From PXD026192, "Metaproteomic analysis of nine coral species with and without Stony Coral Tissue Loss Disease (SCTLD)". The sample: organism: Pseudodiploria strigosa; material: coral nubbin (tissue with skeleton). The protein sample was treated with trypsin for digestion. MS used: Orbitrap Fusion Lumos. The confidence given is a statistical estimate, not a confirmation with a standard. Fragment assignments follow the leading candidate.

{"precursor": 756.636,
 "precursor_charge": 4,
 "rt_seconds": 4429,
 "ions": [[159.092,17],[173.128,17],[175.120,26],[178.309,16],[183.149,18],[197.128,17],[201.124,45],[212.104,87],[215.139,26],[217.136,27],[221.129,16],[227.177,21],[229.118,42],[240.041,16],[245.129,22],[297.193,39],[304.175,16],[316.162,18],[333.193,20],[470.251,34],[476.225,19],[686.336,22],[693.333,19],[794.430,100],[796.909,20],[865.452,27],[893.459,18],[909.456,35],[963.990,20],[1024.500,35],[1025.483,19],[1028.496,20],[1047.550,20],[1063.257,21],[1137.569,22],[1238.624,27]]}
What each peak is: 794.430 is y7; 201.124 is a2; 229.118 is b2; 1024.500 is y9; 909.456 is y8; 470.251 is y4; 1238.624 is y11; 175.120 is y1; 215.139 is internal-TL; 1137.569 is y10; 245.129 is y2-NH3; 227.177 is internal-LL; 333.193 is y3; 693.333 is y12++; 316.162 is y3-NH3; 197.128 is internal-TL-H2O
Likeliest peptide: DLVM[Oxidation]LLYETSLLSSGFTLDDPQVHASR
Estimated probability: 0.90
Modified residues: oxidation on M4; Calculated monoisotopic mass: 3022.4958 Da; Bond coverage: 10 of 26; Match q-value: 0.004; Measured neutral mass: 3022.515 Da; Stretches of unproven order: D1-L2, V3-G15, P21-V23, A25-S26